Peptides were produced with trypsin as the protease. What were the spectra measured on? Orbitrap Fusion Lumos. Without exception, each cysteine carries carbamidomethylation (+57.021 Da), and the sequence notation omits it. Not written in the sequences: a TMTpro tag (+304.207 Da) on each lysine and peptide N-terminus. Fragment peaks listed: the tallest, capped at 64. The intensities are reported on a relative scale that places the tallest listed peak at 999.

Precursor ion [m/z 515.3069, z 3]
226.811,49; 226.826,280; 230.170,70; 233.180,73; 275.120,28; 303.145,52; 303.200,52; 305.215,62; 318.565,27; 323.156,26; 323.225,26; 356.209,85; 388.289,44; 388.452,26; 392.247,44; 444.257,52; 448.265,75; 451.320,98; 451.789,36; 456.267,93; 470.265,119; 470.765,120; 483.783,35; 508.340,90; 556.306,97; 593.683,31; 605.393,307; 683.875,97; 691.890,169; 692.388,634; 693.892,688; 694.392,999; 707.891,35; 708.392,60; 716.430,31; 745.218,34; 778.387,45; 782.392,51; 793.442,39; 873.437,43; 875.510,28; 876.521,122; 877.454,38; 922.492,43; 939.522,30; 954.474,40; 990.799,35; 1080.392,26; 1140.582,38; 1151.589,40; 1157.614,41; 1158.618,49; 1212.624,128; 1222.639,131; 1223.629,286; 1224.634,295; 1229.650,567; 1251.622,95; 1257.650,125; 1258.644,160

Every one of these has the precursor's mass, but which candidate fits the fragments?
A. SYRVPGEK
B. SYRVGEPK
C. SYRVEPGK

C, that is, SYRVEPGK. Looking at matched b and y ions, we get 3 for A, 3 for B and 8 for C.

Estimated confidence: 0.99
Annotated peaks:
451.32 → y1
508.34 → y2
605.39 → y3
303.20 → y3^2
392.25 → b1
356.21 → b3^2
939.52 → b5
470.27 → b5^2
716.43 → y4-H2O
922.49 → b5-NH3
305.22 → whole tag
470.77 → b5^2 iso1